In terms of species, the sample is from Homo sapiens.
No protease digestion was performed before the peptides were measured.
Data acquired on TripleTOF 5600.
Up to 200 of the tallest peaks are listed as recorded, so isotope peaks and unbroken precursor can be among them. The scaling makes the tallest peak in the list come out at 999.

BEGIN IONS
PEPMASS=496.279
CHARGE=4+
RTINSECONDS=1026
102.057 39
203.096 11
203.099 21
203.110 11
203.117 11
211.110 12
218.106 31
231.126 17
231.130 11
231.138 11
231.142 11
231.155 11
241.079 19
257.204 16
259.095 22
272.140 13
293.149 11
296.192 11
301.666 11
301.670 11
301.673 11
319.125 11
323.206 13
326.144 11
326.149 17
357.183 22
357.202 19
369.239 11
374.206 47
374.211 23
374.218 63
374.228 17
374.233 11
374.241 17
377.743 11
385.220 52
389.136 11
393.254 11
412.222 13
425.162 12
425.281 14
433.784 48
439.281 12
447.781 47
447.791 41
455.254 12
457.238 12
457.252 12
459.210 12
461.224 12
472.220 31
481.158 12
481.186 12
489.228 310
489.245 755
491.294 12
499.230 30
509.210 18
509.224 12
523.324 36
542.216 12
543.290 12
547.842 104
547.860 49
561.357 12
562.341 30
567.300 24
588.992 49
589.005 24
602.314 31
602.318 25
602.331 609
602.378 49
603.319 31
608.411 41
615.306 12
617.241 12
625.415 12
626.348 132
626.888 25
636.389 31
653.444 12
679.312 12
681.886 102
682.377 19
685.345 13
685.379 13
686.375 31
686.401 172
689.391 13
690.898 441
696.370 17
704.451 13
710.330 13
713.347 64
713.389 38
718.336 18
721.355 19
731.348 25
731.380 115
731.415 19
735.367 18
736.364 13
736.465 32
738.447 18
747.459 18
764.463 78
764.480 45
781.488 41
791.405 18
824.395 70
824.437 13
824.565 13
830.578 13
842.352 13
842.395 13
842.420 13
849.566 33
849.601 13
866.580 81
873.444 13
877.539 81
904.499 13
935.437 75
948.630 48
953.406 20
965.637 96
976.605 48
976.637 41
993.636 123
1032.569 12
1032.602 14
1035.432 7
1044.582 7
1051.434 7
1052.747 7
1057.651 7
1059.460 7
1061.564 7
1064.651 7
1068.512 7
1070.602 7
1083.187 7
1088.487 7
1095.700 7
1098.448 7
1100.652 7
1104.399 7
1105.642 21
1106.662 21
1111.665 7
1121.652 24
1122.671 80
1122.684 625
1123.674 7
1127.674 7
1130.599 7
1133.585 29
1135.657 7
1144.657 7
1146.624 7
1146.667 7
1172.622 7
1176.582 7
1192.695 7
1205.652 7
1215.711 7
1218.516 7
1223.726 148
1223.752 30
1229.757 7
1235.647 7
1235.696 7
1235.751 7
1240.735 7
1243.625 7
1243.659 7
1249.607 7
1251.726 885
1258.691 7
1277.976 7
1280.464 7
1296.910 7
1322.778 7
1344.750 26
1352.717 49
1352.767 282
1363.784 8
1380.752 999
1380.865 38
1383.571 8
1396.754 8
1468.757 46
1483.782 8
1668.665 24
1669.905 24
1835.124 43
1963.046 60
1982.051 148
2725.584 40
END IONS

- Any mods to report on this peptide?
  No, none to report.

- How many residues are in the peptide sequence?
  16 residues long.

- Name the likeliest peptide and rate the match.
  LNRRIQLVEEELDRAQ, 99%

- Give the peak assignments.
  218.106 → y2
374.218 → y3
489.245 → y4
602.331 → y5
301.670 → y5²⁺
731.380 → y6
1088.487 → y9
653.444 → b5
781.488 → b6
447.781 → b7²⁺
993.636 → b8
1122.671 → b9
1251.726 → b10
626.348 → b10²⁺
1380.752 → b11
690.898 → b11²⁺
747.459 → b12²⁺
588.992 → b14³⁺
357.183 → y3-NH3
472.220 → y4-NH3
293.149 → y5-NH3²⁺
713.347 → y6-H2O
842.395 → y7-H2O
713.389 → y12-NH3²⁺
791.405 → y13-NH3²⁺
211.110 → b2-NH3
523.324 → b4-NH3
636.389 → b5-NH3
764.463 → b6-NH3
877.539 → b7-NH3
439.281 → b7-NH3²⁺
976.605 → b8-NH3
1105.642 → b9-NH3
1363.784 → b11-NH3
681.886 → b11-H2O²⁺
682.377 → b11-NH3²⁺
738.447 → b12-H2O²⁺
965.637 → a8
1223.726 → a10
1352.767 → a11
241.079 → internal EE-H2O
259.095 → internal EE
272.140 → internal DR
385.220 → internal LDR
102.057 → immonium E
1106.662 → b9-NH3 13C
1123.674 → b9 13C

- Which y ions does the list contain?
  y2, y3, y4, y5, y6 and y9.

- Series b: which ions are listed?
  b5, b6, b7, b8, b9, b10, b11, b12 and b14.